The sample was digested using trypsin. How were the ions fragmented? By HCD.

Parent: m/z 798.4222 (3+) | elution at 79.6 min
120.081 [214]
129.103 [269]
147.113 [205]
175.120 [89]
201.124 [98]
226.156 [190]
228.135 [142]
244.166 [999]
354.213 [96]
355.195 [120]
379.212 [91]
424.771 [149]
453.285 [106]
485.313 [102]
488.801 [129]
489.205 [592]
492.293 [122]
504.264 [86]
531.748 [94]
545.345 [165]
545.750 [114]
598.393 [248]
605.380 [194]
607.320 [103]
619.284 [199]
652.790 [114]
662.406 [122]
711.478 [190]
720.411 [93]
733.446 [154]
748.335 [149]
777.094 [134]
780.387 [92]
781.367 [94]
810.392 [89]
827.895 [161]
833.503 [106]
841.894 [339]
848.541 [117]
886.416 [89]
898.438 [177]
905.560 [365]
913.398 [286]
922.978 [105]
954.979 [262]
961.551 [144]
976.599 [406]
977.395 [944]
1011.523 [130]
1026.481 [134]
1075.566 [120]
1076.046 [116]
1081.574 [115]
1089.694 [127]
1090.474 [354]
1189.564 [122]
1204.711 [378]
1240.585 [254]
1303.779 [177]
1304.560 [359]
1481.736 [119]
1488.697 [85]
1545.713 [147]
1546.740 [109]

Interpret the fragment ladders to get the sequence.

The precursor has m/z 798.4222 and charge 3+, which gives a neutral mass of 2392.245 Da.

y series (read from the C-terminus; start 19.018, water plus a proton):
y1 147.113: +128.095 = K
y2 244.166: +97.053 = P
y4 485.313: +241.147 = possibly L/I + Q
y5 598.393: +113.080 = L/I
y6 711.478: +113.085 = L/I
y7 848.541: +137.063 = H
y8 905.560: +57.019 = G
y9 976.599: +71.039 = A
y10 1089.694: +113.095 = L/I
y11 1204.711: +115.017 = D
y12 1303.779: +99.068 = V
Gap from the last y ion to MH+: 1089.47 = unidentified residues

Take a proton (1.007) as the start and read the b series from the N-terminus:
b? 504.264: +503.257 = unidentified residues
b? 619.284: +115.020 = D
b? 748.335: +129.051 = E
b? 977.395: +229.060 = possibly D + N
b? 1090.474: +113.079 = L/I
b? 1304.560: +214.086 = possibly D + V
b? 1488.697: +184.137 = possibly A + L/I
b? 1545.713: +57.016 = G

Partial sequence: <503.257>DE<229.060>LVDLAGHLL<241.147>PK. Mass does not tell L from I, so L stands for either.

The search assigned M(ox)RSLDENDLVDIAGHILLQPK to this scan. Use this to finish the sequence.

503.257: M(ox)RSL, 503.253 by calculation
229.060: ND, 229.070 by calculation
241.147: LQ, 241.143 by calculation
Peptide mass: 2392.242 Da (calculated).

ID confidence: 0.99
Peak annotations: {"y2": 244.166, "b8": 977.395, "b8²⁺": 489.205, "y9": 976.599, "y11": 1204.711, "y8": 905.560, "b11": 1304.560, "b9": 1090.474, "b15²⁺": 841.894, "b8-CH4SO": 913.398, "y1-H2O": 129.103, "b17²⁺": 954.979, "b11-CH4SO": 1240.585, "y5": 598.393, "y1": 147.113, "b5": 619.284, "y2-H2O": 226.156, "y6": 711.478, "y12": 1303.779, "b16²⁺": 898.438, "y10²⁺": 545.345, "b6": 748.335, "y7²⁺": 424.771, "b14": 1545.713, "p-CH4SO³⁺": 777.094, "b18²⁺": 1011.523, "y9²⁺": 488.801, "y10": 1089.694, "b10": 1189.564, "b19²⁺": 1075.566, "y3-NH3": 355.195, "b14-CH4SO": 1481.736, "y7": 848.541, "b9²⁺": 545.750, "b11²⁺": 652.790, "y8²⁺": 453.285, "y4": 485.313, "internal SL": 201.124, "y3-H2O": 354.213, "internal IAGH": 379.212, "b4": 504.264, "b13": 1488.697}